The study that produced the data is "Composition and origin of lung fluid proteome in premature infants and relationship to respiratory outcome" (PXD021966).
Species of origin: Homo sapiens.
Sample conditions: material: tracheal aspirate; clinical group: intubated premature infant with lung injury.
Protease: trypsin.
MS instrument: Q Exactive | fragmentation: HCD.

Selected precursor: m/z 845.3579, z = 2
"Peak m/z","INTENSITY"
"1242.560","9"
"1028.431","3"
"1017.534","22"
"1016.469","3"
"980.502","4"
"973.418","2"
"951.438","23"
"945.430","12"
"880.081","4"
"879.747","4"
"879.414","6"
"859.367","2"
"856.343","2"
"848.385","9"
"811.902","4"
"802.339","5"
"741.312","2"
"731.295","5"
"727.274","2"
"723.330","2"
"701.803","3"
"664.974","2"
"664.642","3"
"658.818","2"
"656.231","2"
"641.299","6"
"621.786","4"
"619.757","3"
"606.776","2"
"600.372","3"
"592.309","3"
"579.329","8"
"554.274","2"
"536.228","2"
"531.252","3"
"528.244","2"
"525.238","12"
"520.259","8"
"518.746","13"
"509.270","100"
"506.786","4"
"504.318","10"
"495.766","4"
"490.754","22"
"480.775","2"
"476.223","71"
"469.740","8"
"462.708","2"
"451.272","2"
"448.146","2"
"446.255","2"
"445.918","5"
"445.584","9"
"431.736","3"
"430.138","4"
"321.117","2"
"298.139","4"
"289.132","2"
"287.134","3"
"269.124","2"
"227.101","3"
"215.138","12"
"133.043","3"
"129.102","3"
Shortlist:
- EGTC[Carbamidomethyl]PEAPTDEC[Carbamidomethyl]KPV (very likely)
Elemental formula: C68H108N18O28S2
Monoisotopic mass: 1688.7022 Da
Mass error: -0.6 ppm
Explained intensity: 13%
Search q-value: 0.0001
Taxon: Homo sapiens
Cleavage: one end was not made by the enzyme
Residues whose order the peaks leave open: E1-T3, P5-E6, T9-K13, P14-V15
Peaks accounted for: 133.04 = imm C(cam), 215.14 = y2, 430.14 = b4-H2O, 448.15 = b4, 621.79 = y11++, 656.23 = b6-H2O, 701.80 = y12++, 727.27 = b7-H2O, 848.39 = y7, 945.43 = y8, 1016.47 = y9, 1242.56 = y11